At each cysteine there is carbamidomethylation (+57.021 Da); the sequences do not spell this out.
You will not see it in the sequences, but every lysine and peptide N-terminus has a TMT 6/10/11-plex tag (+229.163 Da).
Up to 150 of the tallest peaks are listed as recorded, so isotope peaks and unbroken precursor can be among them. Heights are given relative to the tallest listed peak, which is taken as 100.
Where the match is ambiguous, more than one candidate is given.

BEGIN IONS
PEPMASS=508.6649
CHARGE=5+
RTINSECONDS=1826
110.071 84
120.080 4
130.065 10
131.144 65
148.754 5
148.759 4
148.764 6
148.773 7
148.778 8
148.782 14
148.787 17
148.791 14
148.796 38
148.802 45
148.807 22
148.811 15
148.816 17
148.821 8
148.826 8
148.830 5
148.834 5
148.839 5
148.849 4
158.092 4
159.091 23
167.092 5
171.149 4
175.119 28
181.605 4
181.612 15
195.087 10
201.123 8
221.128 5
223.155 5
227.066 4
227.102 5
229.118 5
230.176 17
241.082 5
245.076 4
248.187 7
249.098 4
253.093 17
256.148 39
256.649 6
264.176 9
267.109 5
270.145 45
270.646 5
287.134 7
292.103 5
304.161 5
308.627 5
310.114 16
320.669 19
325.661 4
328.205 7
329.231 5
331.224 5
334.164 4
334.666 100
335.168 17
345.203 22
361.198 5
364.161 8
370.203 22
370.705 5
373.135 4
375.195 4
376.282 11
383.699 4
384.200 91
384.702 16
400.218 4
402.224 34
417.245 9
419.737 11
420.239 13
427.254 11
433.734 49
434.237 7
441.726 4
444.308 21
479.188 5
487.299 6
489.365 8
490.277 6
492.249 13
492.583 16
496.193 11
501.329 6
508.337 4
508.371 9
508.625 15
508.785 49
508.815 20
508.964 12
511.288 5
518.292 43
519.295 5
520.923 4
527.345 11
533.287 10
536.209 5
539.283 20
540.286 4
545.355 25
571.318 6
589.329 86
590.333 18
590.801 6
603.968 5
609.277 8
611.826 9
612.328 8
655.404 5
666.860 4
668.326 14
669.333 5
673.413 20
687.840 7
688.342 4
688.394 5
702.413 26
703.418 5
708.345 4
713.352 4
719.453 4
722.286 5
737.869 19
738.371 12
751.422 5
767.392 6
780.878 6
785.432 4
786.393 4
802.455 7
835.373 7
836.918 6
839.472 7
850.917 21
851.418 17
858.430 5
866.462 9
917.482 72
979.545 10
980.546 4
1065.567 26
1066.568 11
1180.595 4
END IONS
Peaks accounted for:
* 175.119 = y1 +R
* 304.161 = y2 +E
* 417.245 = y3 +L
* 518.292 = y4 +T
* 589.329 = y5 +A
* 702.413 = y6 +I
* 839.472 = y7 +H
* 420.239 = y7++
* 1065.567 = y9 +PE
* 533.287 = y9++
* 1180.595 = y10 +D
* 590.801 = y10++
* 687.840 = y12++ +GH
* 780.878 = y13++ +W
* 520.923 = y13+++
* 713.352 = y18+++
* 345.203 = b1 +N(deam)
* 402.224 = b2 +G
* 539.283 = b3 +H
* 270.145 = b3++
* 668.326 = b4 +E
* 334.666 = b4++
* 767.392 = b5 +V
* 384.200 = b5++
* 866.462 = b6 +V
* 433.734 = b6++
* 979.545 = b7 +L
* 490.277 = b7++
* 611.826 = b9++ +WG
* 737.869 = b11++ +HD
* 492.249 = b11+++
* 786.393 = b12++ +P
* 850.917 = b13++ +E
* 708.345 = b17+++
* 158.092 = y1-NH3
* 287.134 = y2-NH3
* 400.218 = y3-NH3
* 571.318 = y5-H2O
* 325.661 = b4-H2O++
* 375.195 = b5-H2O++
* 511.288 = a3
* 167.092 = GH-CO internal
* 195.087 = GH internal
* 201.123 = EV-CO internal
* 227.102 = PE internal
* 229.118 = EV internal
* 249.098 = HE-H2O internal
* 253.093 = HD internal
* 267.109 = HE internal
* 310.114 = GHD internal
* 364.161 = PEH internal
* 479.188 = HDPE internal
* 496.193 = WGHD internal
* 110.071 = immonium H
* 159.091 = immonium W
* 131.144 = tag reporter
* 270.646 = b3++ M+1
* 335.168 = b4++ M+1
* 384.702 = b5++ M+1
* 434.237 = b6++ M+1
* 492.583 = b11+++ M+1
* 519.295 = y4 M+1
* 540.286 = b3 M+1
* 590.333 = y5 M+1
* 612.328 = b9++ M+1
* 669.333 = b4 M+1
* 688.342 = y12++ M+1
* 703.418 = y6 M+1
* 738.371 = b11++ M+1
* 851.418 = b13++ M+1
* 980.546 = b7 M+1
* 1066.568 = y9 M+1
Sequence: N(deam)GHEVVLWGHDPEHIATLER (prob. 99%)
PTMs: deamidation on N1
Precursor mass error: +2.5 ppm
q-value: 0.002
From protein: Glycerol-3-phosphate dehydrogenase [NAD(P)+] (gpsA, P0A6S9)
Species: Escherichia coli
Measured neutral mass: 2538.288 Da
Residues the ladder does not order: none

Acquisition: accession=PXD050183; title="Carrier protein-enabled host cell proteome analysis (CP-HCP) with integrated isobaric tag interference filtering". The analysed material came from Escherichia coli. Sample conditions: strain: DH5-alpha; material: cell lysate digest; medium: LB broth. Protein digestion was performed with trypsin. The instrument was Orbitrap Fusion, and the fragmentation method was HCD.